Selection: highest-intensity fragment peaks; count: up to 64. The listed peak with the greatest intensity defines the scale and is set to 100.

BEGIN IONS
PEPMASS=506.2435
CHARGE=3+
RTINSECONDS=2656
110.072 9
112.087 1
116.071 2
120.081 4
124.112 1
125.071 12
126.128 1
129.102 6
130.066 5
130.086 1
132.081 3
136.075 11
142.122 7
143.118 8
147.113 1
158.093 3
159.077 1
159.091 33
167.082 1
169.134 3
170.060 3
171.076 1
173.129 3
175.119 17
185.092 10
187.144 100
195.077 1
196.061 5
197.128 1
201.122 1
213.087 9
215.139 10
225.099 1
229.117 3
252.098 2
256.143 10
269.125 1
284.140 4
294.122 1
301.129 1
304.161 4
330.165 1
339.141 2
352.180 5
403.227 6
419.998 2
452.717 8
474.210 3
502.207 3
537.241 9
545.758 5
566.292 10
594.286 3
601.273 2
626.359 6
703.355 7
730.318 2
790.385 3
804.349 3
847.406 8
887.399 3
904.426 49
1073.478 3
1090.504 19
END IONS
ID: TIDPWGGSHYVER
Probability: 99%
Lower-ranked matches: none found
Modified residues: none
Elemental formula: C68H97N19O21
Calculated monoisotopic mass: 1515.7106 Da
Explained intensity: 80%
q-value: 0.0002
Protein: Methylmalonyl-CoA mutase (SAMN04488557_0723, A0A1I7MXX6)
Residues the ladder does not order: T1-I2
Explained peaks: 175.119 y1, 304.161 y2, 403.227 y3, 566.292 y4, 703.355 y5, 352.180 y5++, 790.385 y6, 847.406 y7, 904.426 y8, 452.717 y8++, 1090.504 y9, 545.758 y9++, 594.286 y10++, 215.139 b2, 330.165 b3, 158.093 y1-NH3, 887.399 y8-NH3, 1073.478 y9-NH3, 537.241 y9-NH3++, 197.128 b2-H2O, 187.144 a2, 185.092 internal DP-CO, 201.122 internal ID-CO, 213.087 internal DP, 225.099 internal SH, 229.117 internal ID, 256.143 internal PW-CO, 284.140 internal PW, 301.129 internal HY, 339.141 internal GGSH, 110.072 imm(H), 112.087 imm(R-NH3), 136.075 imm(Y), 159.091 imm(W)

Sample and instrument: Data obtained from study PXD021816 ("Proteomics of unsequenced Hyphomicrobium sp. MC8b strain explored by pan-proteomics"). Organism(s): Hyphomicrobium sp. MC8b. Recorded for this sample: strain: MC8b; material: cells; medium: mineral minimal medium; time: exponential phase; genome: PRJEB40967. Cleaved with trypsin. MS/MS acquired on Q Exactive HF.